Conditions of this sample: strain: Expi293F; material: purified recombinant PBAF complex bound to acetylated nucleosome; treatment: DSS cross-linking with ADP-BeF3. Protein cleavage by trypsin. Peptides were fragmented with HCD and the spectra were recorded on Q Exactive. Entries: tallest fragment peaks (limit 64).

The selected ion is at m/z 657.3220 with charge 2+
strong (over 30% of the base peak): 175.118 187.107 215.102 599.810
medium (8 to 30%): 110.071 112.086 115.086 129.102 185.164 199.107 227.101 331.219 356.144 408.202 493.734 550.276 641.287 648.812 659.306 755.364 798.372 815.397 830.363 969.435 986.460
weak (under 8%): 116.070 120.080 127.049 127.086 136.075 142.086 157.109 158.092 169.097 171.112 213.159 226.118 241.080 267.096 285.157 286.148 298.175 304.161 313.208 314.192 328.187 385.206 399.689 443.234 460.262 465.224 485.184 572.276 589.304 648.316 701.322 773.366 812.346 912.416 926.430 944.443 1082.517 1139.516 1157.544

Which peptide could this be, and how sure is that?
DVIGNPEEERR
Confidence: secure, 99%
Other contenders: none close

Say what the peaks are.
187.107 a2, 175.118 y1, 599.810 y10^2, 215.102 b2, 798.372 y6-NH3, 969.435 y8-NH3, 408.202 y6^2, 550.276 y9^2, 331.219 y2, 648.812 p-NH3^2, 112.086 immonium R-NH3, 815.397 y6, 227.101 internal PE, 986.460 y8, 493.734 y8^2, 356.144 internal PEE, 199.107 internal PE-CO, 185.164 internal VI-CO, 641.287 internal PEEER, 158.092 y1-NH3, 285.157 internal IGN, 572.276 y4-NH3, 460.262 y3, 328.187 b3, 589.304 y4, 485.184 internal PEEE, 171.112 internal IG, 1082.517 y9-NH3, 385.206 b4, 399.689 y6-NH3^2, 314.192 y2-NH3, 912.416 y7-NH3, 701.322 y5-NH3, 465.224 y7^2, 443.234 y3-NH3, 157.109 y1-H2O, 648.316 p-H2O^2, 286.148 internal ER, 313.208 y2-H2O, 213.159 internal VI

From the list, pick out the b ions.
b2, b3 and b4.

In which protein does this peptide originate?
SWI/SNF-related matrix-associated actin-dependent regulator of chromatin subfamily D member 2 (SMARCD2, Q92925), residues 484 to 494.